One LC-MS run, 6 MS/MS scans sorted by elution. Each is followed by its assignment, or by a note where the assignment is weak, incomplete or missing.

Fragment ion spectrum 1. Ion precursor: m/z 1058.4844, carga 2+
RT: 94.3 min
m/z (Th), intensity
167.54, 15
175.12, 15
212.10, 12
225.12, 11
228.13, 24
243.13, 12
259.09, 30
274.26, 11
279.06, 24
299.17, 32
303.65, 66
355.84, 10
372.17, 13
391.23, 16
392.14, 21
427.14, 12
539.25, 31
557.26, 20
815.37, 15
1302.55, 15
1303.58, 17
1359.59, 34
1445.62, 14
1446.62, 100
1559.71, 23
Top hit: unassigned

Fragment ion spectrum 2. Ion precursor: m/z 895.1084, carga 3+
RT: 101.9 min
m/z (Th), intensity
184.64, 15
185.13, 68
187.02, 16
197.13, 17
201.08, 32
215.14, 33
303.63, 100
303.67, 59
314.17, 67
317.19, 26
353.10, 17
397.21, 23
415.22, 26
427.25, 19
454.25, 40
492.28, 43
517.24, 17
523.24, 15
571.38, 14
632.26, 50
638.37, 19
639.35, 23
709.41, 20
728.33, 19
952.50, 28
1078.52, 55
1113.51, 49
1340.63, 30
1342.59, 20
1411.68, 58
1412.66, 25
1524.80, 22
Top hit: LAELTPGFSGADIANIC[+57.0215]N[+0.9840]EAALHAAR - leaning; or LAELTPGFSGADIAN[+0.9840]IC[+57.0215]NEAALHAAR - doubtful
Localization is not certain.
Source protein: Mitochondrial inner membrane m-AAA protease component paraplegin (SPG7, Q9UQ90)
Peak assignments for the leading candidate:
185.13: b2
314.17: b3
1411.68: y13
1078.52: y21^2+
1113.51: y10
454.25: y4
215.14: int. LT
201.08: int. AE
1340.63: y12
317.19: y3
415.22: int. AELT
709.41: y7
427.25: b4
638.37: y6
517.24: int. PGFSGA
197.13: int. LT-18

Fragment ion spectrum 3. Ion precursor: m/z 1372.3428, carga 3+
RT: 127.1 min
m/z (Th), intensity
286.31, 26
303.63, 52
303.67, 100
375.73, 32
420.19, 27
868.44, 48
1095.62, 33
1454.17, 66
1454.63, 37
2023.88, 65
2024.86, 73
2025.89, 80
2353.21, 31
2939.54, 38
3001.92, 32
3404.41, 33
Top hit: unknown

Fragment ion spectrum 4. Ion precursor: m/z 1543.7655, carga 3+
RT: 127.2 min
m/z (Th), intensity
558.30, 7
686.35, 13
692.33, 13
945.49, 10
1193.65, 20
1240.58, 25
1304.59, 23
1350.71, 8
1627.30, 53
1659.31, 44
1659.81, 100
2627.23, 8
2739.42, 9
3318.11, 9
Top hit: DVVMLQTGVSM[+15.9949]MDPNHFLMIMLSRFELYQIFSTPDYGKR at M+3 - doubtful; or DVVMLQTGVSMM[+15.9949]DPNHFLMIMLSRFELYQIFSTPDYGKR at M+3 - doubtful; or DVVMLQTGVSMMDPNHFLM[+15.9949]IMLSRFELYQIFSTPDYGKR at M+3 - doubtful; or DVVMLQTGVSMMDPNHFLMIM[+15.9949]LSRFELYQIFSTPDYGKR at M+3 - doubtful
Localization is not certain.
Peak assignments for the leading candidate:
1659.81: y27^2+
686.35: b6
558.30: b5

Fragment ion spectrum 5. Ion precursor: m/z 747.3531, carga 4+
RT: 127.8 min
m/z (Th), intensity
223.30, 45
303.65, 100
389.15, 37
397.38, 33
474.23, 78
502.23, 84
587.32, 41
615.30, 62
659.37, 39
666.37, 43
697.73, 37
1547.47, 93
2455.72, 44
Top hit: unassigned

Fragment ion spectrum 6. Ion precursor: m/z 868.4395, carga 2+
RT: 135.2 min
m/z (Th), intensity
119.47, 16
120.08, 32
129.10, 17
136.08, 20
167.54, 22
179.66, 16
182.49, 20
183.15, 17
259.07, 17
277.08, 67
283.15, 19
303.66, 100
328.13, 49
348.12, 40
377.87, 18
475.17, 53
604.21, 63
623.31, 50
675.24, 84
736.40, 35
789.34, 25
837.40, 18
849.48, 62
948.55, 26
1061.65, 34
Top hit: C[+39.9949]ALM[+15.9949]EALVLISNQFK - leaning
Peak assignments:
675.24: b6
277.08: int. M[+15.9949]E
604.21: b5
849.48: y7
475.17: b4
623.31: y5
328.13: b3
348.12: int. M[+15.9949]EA
736.40: y6
120.08: immonium F
948.55: y8
259.07: int. M[+15.9949]E-18
129.10: y1-18

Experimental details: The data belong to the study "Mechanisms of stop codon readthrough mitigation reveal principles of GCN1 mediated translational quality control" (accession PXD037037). Species in the dataset: Caenorhabditis elegans and Homo sapiens. Proteins were digested with trypsin. The spectra come from Q Exactive HF, and fragmentation was by HCD.